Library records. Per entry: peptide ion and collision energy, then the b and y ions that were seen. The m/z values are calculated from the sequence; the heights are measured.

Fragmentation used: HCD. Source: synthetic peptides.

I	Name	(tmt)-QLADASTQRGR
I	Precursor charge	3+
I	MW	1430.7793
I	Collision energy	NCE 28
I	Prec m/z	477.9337
Mass,Int.,assignment
175.119,118,y1
358.229,59,b1
388.212,1000,y7++
471.313,59,b2
537.786,59,y10++
542.350,59,b3
629.341,59,b10++
657.377,529,b4
728.414,59,b5
$$$$

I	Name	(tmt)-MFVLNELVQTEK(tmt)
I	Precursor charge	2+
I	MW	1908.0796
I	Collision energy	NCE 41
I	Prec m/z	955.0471
Mass,Int.,assignment
361.211,840,b1
376.276,390,y1
505.318,180,y2
508.279,1000,b2
606.366,280,y3
607.348,680,b3
720.432,290,b4
734.425,190,y4
833.493,130,y5
834.474,260,b5
946.577,70,y6
963.517,320,b6
1075.620,40,y7
1076.601,140,b7
1175.670,40,b8
1189.663,30,y8
1302.747,30,y9
1303.728,30,b9
$$$$

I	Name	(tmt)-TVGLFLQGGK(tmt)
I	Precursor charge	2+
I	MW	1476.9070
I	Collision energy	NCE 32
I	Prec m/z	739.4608
Mass,Int.,assignment
331.218,790,b1
376.276,580,y1
430.286,650,b2
433.297,260,y2
487.308,550,b3
490.319,1000,y3
600.392,910,b4
618.377,880,y4
731.461,920,y5
747.460,880,b5
860.544,500,b6
878.530,860,y6
988.603,420,b7
991.614,210,y7
1045.624,130,b8
1048.635,840,y8
1102.646,160,b9
1147.704,520,y9
$$$$

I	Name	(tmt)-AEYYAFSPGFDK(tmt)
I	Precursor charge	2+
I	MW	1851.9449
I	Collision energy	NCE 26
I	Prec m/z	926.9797
Mass,Int.,assignment
301.207,200,b1
376.276,1000,y1
430.250,360,b2
491.303,110,y2
593.313,260,b3
638.371,30,y3
695.393,50,y4
756.377,250,b4
792.445,550,y5
827.414,270,b5
879.477,290,y6
974.482,230,b6
1026.546,120,y7
1061.514,210,b7
1097.583,100,y8
1260.646,30,y9
1477.684,20,b11
$$$$

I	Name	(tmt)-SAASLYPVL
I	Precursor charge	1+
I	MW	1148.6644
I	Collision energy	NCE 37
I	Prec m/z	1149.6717
Mass,Int.,assignment
231.170,10,y2
317.202,120,b1
328.223,40,y3
388.239,200,b2
459.276,350,b3
491.286,10,y4
546.308,1000,b4
659.393,450,b5
822.456,160,b6
$$$$

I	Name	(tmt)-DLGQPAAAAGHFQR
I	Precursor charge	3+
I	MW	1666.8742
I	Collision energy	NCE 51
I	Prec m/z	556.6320
Mass,Int.,assignment
175.119,310,y1
294.156,60,y4++
303.178,90,y2
322.667,10,y5++
345.197,960,b1
358.185,10,y6++
450.246,210,y3
458.281,570,b2
515.303,960,b3
587.305,50,y4
643.361,1000,b4
715.363,80,y6
740.414,20,b5
786.401,60,y7
811.451,30,b6
857.438,60,y8
928.475,20,y9
$$$$

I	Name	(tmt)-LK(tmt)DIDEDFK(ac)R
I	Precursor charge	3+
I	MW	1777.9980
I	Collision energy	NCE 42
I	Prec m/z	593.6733
Mass,Int.,assignment
175.119,590,y1
343.254,170,b1
345.224,90,y2
350.760,70,b2++
408.273,1000,b3++
464.815,60,b4++
492.293,800,y3
522.329,510,b5++
586.850,110,b6++
607.320,150,y4
644.363,850,b7++
717.898,80,b8++
718.883,80,y9++
736.362,420,y5
802.950,100,b9++
815.539,30,b3
851.389,120,y6
964.473,210,y7
1043.650,20,b5
1079.500,60,y8
1287.720,30,b7
$$$$

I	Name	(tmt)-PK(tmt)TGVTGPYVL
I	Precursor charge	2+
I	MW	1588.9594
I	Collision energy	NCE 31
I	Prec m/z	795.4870
Mass,Int.,assignment
231.170,50,y2
471.313,90,b5++
491.286,40,y4
521.837,160,b6++
548.308,10,y5
550.347,360,b7++
598.874,130,b8++
649.356,20,y6
680.405,1000,b9++
684.481,20,b2
729.940,520,b10++
785.529,20,b3
842.550,20,b4
941.618,70,b5
1042.666,50,b6
1099.688,60,b7
1359.804,20,b9
$$$$

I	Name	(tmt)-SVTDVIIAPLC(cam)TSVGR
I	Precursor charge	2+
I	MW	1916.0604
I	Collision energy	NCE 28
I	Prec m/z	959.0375
Mass,Int.,assignment
175.119,70,y1
317.202,180,b1
416.271,350,b2
517.318,160,b3
632.345,1000,b4
731.414,540,b5
844.498,600,b6
889.456,770,y8
957.582,650,b7
960.493,820,y9
1028.619,700,b8
1073.577,540,y10
1186.661,350,y11
1285.730,570,y12
1400.757,130,y13
1501.804,220,y14
$$$$

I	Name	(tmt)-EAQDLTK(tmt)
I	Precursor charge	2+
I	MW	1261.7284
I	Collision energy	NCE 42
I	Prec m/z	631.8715
Mass,Int.,assignment
359.213,740,b1
376.276,550,y1
430.250,350,b2
477.323,400,y2
558.308,240,b3
590.407,520,y3
673.335,1000,b4
705.434,170,y4
786.419,200,b5
833.493,80,y5
887.467,100,b6
904.530,230,y6
$$$$

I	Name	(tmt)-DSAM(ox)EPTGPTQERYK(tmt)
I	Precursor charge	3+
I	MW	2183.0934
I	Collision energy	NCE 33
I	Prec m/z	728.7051
Mass,Int.,assignment
345.197,455,b1
348.224,338,y3++
376.276,234,y1
412.745,39,y4++
432.229,182,b2
476.774,78,y5++
503.266,234,b3
539.339,208,y2
575.825,117,y7++
604.335,455,y8++
650.302,65,b4
703.385,1000,y10++
767.907,104,y11++
779.344,143,b5
823.388,13,b13++
841.424,13,y12++
920.459,52,y14++
977.445,26,b7
1207.663,26,y8
$$$$

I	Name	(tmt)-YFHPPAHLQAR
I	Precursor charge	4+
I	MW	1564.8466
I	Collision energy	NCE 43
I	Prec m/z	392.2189
Mass,Int.,assignment
175.119,280,y1
246.156,140,y2
312.682,260,y5++
339.184,160,b3++
348.201,70,y6++
374.215,320,y3
387.710,40,b4++
393.234,1000,b1
396.727,70,y7++
445.254,20,y8++
471.755,10,b6++
487.299,440,y4
540.302,520,b2
624.358,160,y5
677.361,240,b3
695.395,160,y6
792.448,130,y7
$$$$